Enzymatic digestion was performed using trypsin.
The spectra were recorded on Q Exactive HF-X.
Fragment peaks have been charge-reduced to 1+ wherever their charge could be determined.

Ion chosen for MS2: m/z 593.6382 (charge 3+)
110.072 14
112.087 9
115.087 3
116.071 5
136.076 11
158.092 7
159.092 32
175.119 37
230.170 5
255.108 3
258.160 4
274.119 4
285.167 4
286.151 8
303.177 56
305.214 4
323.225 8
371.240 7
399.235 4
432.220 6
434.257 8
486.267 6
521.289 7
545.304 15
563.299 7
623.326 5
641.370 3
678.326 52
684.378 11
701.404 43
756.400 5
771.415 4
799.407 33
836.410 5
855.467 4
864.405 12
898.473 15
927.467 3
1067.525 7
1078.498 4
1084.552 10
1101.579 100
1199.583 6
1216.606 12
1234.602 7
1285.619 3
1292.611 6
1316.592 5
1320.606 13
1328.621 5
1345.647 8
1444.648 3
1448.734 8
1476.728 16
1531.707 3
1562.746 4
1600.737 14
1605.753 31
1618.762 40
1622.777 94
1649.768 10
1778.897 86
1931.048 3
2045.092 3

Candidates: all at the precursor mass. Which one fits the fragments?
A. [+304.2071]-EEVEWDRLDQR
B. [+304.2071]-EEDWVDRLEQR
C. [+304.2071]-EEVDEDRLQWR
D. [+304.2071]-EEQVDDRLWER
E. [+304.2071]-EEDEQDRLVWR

B: [+304.2071]-EEDWVDRLEQR.

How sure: 99%
Assigned peaks:
m/z 112.087: imm. R-17
m/z 158.092: y1-17
m/z 159.092: imm. W
m/z 175.119: y1
m/z 285.167: y2-18
m/z 286.151: y2-17
m/z 303.177: y2
m/z 305.214: intact tag
m/z 399.235: RLE internal
m/z 432.220: y3
m/z 434.257: b1
m/z 545.304: y4
m/z 563.299: b2
m/z 678.326: b3
m/z 684.378: y5-17
m/z 701.404: y5
m/z 799.407: y6-17
m/z 836.410: a4
m/z 864.405: b4
m/z 898.473: y7-17
m/z 1078.498: b6
m/z 1084.552: y8-17
m/z 1101.579: y8
m/z 1199.583: y9-17
m/z 1216.606: y9
m/z 1234.602: b7
m/z 1328.621: y10-17
m/z 1345.647: y10
m/z 1448.734: a9
m/z 1476.728: b9
m/z 1778.897: p